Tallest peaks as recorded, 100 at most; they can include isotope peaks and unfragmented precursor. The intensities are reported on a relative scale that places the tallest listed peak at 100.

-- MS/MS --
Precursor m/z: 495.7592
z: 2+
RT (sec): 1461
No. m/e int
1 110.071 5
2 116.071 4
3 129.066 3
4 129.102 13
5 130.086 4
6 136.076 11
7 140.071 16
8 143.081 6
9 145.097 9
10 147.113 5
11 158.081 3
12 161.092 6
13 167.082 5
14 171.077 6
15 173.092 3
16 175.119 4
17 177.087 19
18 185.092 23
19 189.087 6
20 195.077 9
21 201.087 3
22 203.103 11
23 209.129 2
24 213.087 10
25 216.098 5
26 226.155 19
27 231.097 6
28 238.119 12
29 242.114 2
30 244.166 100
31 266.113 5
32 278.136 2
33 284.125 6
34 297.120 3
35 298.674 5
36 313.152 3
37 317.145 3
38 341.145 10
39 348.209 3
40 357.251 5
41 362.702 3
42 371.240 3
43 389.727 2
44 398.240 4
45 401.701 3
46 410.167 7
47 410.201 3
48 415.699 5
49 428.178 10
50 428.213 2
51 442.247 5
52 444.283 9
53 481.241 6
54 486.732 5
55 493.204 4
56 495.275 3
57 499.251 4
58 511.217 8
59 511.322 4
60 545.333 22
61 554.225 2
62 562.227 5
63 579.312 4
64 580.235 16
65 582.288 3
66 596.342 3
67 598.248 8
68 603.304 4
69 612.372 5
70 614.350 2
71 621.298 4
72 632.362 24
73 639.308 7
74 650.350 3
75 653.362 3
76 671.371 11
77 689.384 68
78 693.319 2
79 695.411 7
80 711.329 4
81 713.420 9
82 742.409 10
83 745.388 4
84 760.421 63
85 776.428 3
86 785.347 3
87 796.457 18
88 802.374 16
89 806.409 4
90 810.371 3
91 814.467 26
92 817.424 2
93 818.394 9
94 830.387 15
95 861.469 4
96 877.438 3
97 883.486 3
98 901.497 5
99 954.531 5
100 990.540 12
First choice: ETAGSTSIPK
Probability correct: 99%
Modifications: none; Formula: C41H71N11O17; Calculated mass: 989.5029 Da; Error: +0.9 ppm; Protein: Nucleolar protein 56 (NOP56, O00567); Neutral mass: 989.504 Da; Residues whose order the peaks leave open: none
Fragment assignments: 129.066 is int AG; 129.102 is y1-H2O; 130.086 is y1-NH3; 145.097 is int TA-CO; 147.113 is y1; 161.092 is int ST-CO; 171.077 is int ST-H2O; 173.092 is int TA; 189.087 is int ST; 203.103 is a2; 213.087 is b2-H2O; 216.098 is int AGS; 231.097 is b2; 244.166 is y2; 284.125 is b3-H2O; 317.145 is int TAGS; 341.145 is b4-H2O; 357.251 is y3; 428.178 is b5-H2O; 444.283 is y4; 545.333 is y5; 614.350 is y6-H2O; 632.362 is y6; 671.371 is y7-H2O; 689.384 is y7; 742.409 is y8-H2O; 760.421 is y8; 861.469 is y9
Probably mixed in: KPATLTTTSA, 2+, precursor 495.78. Ions: 177.087 is y2; 226.155 is b2; 278.136 is y3; 398.240 is b4; 511.322 is b5; 612.372 is b6; 713.420 is b7; 814.467 is b8; 901.497 is b9

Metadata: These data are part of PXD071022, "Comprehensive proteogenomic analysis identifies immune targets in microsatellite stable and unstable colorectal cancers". The biological material was derived from Homo sapiens. Digestion: none; peptides measured without protease treatment. Note that the instrument was Orbitrap Ascend.